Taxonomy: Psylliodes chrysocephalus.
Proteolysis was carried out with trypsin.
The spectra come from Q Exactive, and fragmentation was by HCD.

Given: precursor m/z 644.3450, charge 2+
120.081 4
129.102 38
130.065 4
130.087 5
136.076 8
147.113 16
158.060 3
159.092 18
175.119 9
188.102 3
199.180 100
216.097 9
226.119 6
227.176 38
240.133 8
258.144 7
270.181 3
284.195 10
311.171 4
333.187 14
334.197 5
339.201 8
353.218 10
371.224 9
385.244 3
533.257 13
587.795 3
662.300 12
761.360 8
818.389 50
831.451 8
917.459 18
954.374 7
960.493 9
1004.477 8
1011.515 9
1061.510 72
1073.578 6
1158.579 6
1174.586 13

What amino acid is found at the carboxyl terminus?
Residue: lysine (K).

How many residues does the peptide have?
It has 13 residues.

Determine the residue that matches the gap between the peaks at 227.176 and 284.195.
The observed gap, 57.019, agrees with the residue mass of glycine (G), 57.021.

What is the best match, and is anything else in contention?
1. ILGSVGVEAEGEK 99%

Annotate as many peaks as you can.
a2 at 199.180, y11 at 1061.510, y8 at 818.389, y1-H2O at 129.102, b2 at 227.176, y9 at 917.459, y1 at 147.113, y5 at 533.257, y12 at 1174.586, y6 at 662.300, b4-H2O at 353.218, b3 at 284.195, b4 at 371.224, y10 at 1004.477, y7 at 761.360, y2-H2O at 258.144, y1-NH3 at 130.087, y12++ at 587.795

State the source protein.
Large ribosomal subunit protein P2 (PSYICH_LOCUS11894, A0A9P0GIB5), residues 26 to 38.

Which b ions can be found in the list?
b2, b3 and b4.